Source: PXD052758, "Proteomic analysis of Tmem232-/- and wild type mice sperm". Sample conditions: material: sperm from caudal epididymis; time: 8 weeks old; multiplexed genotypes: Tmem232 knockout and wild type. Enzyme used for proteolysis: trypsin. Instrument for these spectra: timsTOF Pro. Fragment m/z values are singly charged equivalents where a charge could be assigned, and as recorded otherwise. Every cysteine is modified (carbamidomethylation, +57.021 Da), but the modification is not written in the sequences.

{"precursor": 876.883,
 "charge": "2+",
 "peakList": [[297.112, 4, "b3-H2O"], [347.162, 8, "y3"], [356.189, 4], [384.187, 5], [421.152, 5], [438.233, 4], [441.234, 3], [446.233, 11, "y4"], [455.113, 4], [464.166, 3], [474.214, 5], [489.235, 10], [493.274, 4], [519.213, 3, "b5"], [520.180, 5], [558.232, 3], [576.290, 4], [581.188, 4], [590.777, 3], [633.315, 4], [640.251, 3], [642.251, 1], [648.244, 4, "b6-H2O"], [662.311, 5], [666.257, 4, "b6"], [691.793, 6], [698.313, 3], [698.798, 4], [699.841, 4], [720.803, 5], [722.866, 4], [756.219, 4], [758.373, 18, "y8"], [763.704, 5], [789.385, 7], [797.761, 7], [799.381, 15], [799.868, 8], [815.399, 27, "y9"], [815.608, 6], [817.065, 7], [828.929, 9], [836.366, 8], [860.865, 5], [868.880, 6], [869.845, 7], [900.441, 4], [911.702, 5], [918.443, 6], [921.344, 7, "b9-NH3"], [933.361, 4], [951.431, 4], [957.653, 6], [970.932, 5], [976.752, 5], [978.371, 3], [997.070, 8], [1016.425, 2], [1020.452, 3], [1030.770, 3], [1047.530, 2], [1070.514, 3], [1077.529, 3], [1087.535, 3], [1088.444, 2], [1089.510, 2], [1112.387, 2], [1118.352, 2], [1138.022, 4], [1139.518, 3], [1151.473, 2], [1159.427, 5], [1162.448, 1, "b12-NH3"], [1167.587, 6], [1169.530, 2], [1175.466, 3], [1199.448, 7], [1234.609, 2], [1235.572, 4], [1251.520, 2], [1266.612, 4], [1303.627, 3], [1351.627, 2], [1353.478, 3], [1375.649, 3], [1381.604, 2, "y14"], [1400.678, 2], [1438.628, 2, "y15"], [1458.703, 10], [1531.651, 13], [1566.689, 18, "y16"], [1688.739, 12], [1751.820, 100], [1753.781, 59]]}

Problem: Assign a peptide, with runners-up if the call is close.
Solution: GEQGFM[Oxidation]GNTGPSGAVGDR
Confidence: 99%

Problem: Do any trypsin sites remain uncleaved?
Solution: There are none.